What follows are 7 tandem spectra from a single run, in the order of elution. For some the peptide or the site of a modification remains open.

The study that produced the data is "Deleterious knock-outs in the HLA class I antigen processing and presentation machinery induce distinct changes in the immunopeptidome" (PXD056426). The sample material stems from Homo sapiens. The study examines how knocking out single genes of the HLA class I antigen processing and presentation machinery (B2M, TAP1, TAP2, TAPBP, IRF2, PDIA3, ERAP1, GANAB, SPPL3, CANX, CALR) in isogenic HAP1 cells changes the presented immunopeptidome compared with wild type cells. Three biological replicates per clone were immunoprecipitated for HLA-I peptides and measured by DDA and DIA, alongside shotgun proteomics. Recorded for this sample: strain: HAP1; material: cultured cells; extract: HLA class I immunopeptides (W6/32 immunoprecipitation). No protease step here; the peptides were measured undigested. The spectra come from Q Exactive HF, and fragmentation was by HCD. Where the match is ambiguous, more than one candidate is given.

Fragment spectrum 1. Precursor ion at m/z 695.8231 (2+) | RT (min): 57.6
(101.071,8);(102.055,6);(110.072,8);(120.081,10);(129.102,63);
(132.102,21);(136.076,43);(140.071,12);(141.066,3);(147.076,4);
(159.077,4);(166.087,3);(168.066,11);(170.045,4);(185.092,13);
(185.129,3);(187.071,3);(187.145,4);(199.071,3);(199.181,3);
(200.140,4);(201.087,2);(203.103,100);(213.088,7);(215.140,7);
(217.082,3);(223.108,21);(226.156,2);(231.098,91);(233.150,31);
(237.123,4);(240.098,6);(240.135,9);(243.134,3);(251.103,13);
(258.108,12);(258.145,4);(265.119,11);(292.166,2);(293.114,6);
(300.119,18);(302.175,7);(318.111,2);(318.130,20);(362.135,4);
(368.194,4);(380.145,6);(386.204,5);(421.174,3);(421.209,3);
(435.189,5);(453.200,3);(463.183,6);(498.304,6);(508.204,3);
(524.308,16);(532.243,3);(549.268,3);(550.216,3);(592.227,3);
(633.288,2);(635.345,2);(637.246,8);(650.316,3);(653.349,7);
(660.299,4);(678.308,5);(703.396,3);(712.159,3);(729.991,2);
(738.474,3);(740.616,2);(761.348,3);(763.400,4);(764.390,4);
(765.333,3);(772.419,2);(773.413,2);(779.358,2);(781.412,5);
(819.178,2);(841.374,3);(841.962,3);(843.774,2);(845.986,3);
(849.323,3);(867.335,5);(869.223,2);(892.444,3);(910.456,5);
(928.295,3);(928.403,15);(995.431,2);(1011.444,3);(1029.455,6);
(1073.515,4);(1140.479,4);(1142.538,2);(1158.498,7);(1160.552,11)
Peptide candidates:
1) TESYEQEKYTL | very strong
Peak labels: 203.103 is a2, 231.098 is b2, 136.076 is immonium Y, 233.150 is y2, 132.102 is y1, 223.108 is internal SY-CO, 318.130 is b3, 300.119 is b3-H2O, 524.308 is y4, 251.103 is internal SY, 258.108 is internal EQ, 1160.552 is y9, 265.119 is internal YT, 240.135 is internal EK-H2O, 101.071 is immonium Q, 1158.498 is b9, 653.349 is y5, 215.140 is y2-H2O, 213.088 is b2-H2O, 463.183 is b4-H2O, 240.098 is internal EQ-H2O, 102.055 is immonium E, 380.145 is internal ESY, 293.114 is internal YE, 910.456 is y7, 867.335 is b7, 781.412 is y6, 386.204 is internal QEK, 258.145 is internal EK, 763.400 is y6-H2O, 764.390 is y6-NH3, 368.194 is internal QEK-H2O, 1140.479 is b9-H2O, 237.123 is internal YT-CO, 362.135 is internal ESY-H2O, 1073.515 is y8, 421.209 is internal EKY, 421.174 is internal YEQ, 849.323 is b7-H2O, 592.227 is b5-H2O, 892.444 is y7-H2O, 549.268 is internal QEKY, 550.216 is internal YEQE, 508.204 is internal SYEQ, 217.082 is internal ES, 199.071 is internal ES-H2O, 995.431 is b8, 1142.538 is y9-H2O, 635.345 is y5-H2O, 292.166 is internal KY

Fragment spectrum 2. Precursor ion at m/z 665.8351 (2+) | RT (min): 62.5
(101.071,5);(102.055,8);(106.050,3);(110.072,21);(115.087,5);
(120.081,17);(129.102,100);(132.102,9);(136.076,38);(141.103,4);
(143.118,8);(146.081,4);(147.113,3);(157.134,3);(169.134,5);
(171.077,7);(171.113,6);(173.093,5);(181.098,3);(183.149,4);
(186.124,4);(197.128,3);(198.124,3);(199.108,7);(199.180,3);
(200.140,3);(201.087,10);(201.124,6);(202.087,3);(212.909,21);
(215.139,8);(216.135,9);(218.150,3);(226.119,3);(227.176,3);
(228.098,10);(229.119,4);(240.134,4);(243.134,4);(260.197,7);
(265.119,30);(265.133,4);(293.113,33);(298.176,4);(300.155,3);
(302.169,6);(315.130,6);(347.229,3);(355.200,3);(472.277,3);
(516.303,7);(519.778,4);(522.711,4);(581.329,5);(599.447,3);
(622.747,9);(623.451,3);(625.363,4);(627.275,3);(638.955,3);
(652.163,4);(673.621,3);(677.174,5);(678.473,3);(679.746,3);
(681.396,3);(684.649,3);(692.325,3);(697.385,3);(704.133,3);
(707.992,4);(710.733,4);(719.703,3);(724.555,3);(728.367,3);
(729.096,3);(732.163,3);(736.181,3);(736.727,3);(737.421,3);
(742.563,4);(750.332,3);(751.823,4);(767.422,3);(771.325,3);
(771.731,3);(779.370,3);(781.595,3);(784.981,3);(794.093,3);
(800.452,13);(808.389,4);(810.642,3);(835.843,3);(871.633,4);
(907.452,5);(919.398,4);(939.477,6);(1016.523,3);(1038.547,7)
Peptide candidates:
1) YEVDKDFSSKL | very strong
Peak labels: 136.076 is immonium Y, 293.113 is b2, 265.119 is a2, 120.081 is immonium F, 132.102 is y1, 102.055 is immonium E, 260.197 is y2, 1038.547 is y9, 939.477 is y8, 581.329 is y5, 519.778 is y9^2, 750.332 is b6, 347.229 is y3

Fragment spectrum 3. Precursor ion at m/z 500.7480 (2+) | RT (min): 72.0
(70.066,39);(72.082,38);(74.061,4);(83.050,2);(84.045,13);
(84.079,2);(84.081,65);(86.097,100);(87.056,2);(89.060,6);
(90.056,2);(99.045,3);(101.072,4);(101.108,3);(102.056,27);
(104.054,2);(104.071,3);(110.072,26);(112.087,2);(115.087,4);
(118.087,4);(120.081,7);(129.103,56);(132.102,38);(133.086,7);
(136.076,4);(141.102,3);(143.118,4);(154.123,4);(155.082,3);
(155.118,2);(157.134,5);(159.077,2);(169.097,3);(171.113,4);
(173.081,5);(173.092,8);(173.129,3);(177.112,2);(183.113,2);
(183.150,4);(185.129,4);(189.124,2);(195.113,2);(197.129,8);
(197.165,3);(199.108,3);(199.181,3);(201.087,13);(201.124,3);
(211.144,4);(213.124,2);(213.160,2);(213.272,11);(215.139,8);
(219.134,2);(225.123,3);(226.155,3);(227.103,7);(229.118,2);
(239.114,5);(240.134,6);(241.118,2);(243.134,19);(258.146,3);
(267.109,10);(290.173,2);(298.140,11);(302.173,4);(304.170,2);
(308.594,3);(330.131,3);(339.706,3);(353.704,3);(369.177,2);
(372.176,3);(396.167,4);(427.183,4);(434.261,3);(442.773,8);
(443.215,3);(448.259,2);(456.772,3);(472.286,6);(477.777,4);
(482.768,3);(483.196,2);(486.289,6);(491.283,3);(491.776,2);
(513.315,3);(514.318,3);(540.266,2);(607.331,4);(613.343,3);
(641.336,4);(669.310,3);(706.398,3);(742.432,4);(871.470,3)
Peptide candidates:
1) LEEAPEAEL | moderate
2) ELAEEPEAL | very weak
The fragments do not clearly separate these candidates.
Peak labels (first sequence): 86.097 is immonium L/I, 70.066 is immonium P, 132.102 is y1, 102.056 is immonium E, 243.134 is b2, 84.045 is immonium E-H2O, 298.140 is internal EAP, 215.139 is a2, 427.183 is internal EEAP, 372.176 is b3, 443.215 is b4, 669.310 is b6, 225.123 is b2-H2O, 330.131 is internal EEA, 369.177 is internal APEA, 540.266 is b5

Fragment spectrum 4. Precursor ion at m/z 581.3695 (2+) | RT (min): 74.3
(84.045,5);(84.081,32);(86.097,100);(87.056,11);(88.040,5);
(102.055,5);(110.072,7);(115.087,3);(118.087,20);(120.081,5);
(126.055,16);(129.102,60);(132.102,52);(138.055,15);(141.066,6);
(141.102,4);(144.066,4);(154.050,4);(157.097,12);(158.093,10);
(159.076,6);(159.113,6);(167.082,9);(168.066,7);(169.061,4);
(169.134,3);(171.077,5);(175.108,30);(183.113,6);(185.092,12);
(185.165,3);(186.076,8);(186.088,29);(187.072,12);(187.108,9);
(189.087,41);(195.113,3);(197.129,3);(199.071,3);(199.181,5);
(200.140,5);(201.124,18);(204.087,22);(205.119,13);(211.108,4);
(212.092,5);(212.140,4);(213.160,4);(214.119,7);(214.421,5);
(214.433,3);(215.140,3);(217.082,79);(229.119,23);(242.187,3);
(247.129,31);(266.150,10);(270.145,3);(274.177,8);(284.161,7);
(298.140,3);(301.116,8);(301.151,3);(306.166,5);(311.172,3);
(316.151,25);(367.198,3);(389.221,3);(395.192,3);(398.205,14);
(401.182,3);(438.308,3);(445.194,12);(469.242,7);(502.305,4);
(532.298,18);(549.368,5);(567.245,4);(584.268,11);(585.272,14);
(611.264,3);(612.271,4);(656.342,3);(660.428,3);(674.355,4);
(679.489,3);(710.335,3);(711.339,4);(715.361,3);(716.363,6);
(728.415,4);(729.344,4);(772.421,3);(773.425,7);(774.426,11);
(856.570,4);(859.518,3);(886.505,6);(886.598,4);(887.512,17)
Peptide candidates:
1) KM[+15.9949]IIKLITSV | very strong
Peak labels: 86.097 is immonium L/I, 84.081 is immonium K-NH3, 118.087 is y1, 205.119 is y2, 187.108 is y2-H2O, 306.166 is y3, 549.368 is parent-CH4SO^2, 856.570 is b7, 212.140 is b2-CH4SO, 502.305 is b4, 886.598 is y8, 438.308 is b4-CH4SO, 679.489 is b6-CH4SO, 389.221 is b3, 660.428 is y6

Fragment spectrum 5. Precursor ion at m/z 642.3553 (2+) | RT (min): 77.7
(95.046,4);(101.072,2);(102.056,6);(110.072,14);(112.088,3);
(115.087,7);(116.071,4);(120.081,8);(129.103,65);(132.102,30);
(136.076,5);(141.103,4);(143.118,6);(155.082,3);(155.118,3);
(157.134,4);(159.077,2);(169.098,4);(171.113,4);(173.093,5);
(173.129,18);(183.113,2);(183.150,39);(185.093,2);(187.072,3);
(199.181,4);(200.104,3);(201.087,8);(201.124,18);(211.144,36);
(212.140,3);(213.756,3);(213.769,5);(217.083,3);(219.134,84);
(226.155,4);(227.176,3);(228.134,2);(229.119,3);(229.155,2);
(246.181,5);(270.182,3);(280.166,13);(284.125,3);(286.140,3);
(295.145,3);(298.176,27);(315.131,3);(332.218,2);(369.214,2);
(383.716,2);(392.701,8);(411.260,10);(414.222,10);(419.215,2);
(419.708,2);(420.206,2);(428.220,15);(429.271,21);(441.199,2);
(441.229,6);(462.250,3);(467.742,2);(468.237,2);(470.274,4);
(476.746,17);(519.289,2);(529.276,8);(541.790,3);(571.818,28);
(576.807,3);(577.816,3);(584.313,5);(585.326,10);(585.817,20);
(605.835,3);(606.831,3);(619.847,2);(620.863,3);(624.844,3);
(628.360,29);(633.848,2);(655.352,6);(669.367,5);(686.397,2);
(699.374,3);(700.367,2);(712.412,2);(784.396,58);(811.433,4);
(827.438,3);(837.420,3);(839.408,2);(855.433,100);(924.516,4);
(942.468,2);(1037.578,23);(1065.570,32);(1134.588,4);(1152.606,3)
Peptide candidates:
1) AEIRAQDAPLSL | very strong
Peak labels: 855.433 is b8, 219.134 is y2, 784.396 is b7, 183.150 is internal PL-CO, 211.144 is internal PL, 1065.570 is b10, 132.102 is y1, 298.176 is internal PLS, 1037.578 is a10, 429.271 is y4, 201.124 is y2-H2O, 476.746 is b9^2, 428.220 is b8^2, 280.166 is internal PLS-H2O, 411.260 is y4-H2O, 392.701 is b7^2, 201.087 is b2, 102.056 is immonium E, 669.367 is b6, 173.093 is a2, 141.103 is internal AP-CO, 169.098 is internal AP, 1134.588 is b11-H2O, 470.274 is b4, 576.807 is b11^2, 606.831 is y11^2, 284.125 is internal DAP, 827.438 is a8, 315.131 is internal AQD, 1152.606 is b11, 112.088 is immonium R-NH3, 837.420 is b8-H2O, 200.104 is internal AQ, 187.072 is internal DA, 467.742 is b9-H2O^2, 468.237 is b9-NH3^2, 101.072 is immonium Q, 419.215 is b8-H2O^2, 332.218 is y3, 369.214 is internal APLS, 159.077 is internal DA-CO, 419.708 is b8-NH3^2

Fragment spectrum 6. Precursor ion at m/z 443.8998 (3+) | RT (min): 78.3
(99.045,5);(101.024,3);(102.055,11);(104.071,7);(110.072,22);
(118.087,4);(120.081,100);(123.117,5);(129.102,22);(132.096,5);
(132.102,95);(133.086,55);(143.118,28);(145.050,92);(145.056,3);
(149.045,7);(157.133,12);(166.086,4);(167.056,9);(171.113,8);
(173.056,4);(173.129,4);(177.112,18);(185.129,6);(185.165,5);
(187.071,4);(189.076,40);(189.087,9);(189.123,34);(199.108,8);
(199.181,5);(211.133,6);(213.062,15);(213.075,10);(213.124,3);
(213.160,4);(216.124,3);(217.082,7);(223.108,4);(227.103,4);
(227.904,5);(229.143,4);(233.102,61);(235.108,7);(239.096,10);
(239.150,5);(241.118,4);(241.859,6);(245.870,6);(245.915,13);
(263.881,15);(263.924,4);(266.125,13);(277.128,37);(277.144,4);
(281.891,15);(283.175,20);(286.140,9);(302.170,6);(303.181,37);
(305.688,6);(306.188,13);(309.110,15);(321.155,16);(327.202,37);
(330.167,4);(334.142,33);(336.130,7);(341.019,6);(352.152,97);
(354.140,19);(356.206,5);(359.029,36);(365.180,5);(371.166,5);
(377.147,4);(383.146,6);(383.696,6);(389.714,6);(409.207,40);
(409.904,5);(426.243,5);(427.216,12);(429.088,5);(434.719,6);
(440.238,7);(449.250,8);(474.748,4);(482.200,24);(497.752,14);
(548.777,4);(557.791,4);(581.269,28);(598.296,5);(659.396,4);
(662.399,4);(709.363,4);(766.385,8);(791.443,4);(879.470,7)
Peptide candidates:
1) SEHQVKIGDFGL | very strong
Peak labels: 120.081 is immonium F, 132.102 is y1, 189.123 is y2, 581.269 is b5, 482.200 is b4, 110.072 is immonium H, 354.140 is b3, 497.752 is b9^2, 102.055 is immonium E, 286.140 is internal IGD, 189.087 is a2, 171.113 is y2-H2O, 336.130 is b3-H2O, 217.082 is b2, 440.238 is b8^2, 879.470 is b8, 709.363 is b6, 377.147 is internal GDFG

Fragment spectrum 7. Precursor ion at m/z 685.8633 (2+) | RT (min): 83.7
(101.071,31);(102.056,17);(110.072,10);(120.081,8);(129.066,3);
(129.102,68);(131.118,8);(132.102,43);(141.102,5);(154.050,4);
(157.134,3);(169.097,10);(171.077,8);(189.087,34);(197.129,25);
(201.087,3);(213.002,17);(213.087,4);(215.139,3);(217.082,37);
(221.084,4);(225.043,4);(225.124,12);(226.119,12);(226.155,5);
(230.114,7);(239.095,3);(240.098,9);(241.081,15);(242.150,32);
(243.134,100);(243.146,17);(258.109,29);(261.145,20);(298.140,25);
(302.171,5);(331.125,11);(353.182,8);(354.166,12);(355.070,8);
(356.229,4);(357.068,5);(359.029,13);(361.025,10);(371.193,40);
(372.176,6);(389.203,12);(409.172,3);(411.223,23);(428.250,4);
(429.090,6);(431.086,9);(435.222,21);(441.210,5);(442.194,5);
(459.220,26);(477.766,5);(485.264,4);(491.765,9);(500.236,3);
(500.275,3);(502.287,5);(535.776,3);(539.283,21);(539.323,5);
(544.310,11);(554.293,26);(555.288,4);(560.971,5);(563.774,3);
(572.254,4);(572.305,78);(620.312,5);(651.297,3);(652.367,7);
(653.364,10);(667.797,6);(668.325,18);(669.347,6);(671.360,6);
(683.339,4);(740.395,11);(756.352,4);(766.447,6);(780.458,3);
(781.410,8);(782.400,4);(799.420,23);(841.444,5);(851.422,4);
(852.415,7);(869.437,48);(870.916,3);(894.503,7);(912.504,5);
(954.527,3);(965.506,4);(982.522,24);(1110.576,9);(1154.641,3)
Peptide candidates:
1) SENKLPAELQEL | very strong
Peak labels: 243.134 is y2-H2O, 572.305 is b5, 869.437 is b8, 132.102 is y1, 371.193 is y3-H2O, 217.082 is b2, 189.087 is a2, 242.150 is internal LQ, 101.071 is immonium Q, 258.109 is internal QE, 459.220 is b4, 554.293 is b5-H2O, 298.140 is internal PAE, 982.522 is b9, 411.223 is internal LPAE, 799.420 is y7, 539.283 is internal PAELQ, 435.222 is b8^2, 261.145 is y2, 668.325 is internal PAELQE, 243.146 is internal NK, 102.056 is immonium E, 389.203 is y3, 740.395 is b7, 331.125 is b3, 544.310 is a5, 169.097 is internal PA, 491.765 is b9^2, 240.098 is internal QE-H2O, 1110.576 is b10, 781.410 is y7-H2O, 230.114 is internal QE-CO, 852.415 is b8-NH3, 372.176 is y3-NH3, 620.312 is b11^2, 141.102 is internal PA-CO, 442.194 is b4-NH3, 441.210 is b4-H2O, 841.444 is a8, 502.287 is y4, 912.504 is y8, 782.400 is y7-NH3, 356.229 is internal NKL, 851.422 is b8-H2O, 485.264 is y4-NH3, 954.527 is a9, 201.087 is internal AE, 1154.641 is y10, 500.236 is internal ELQE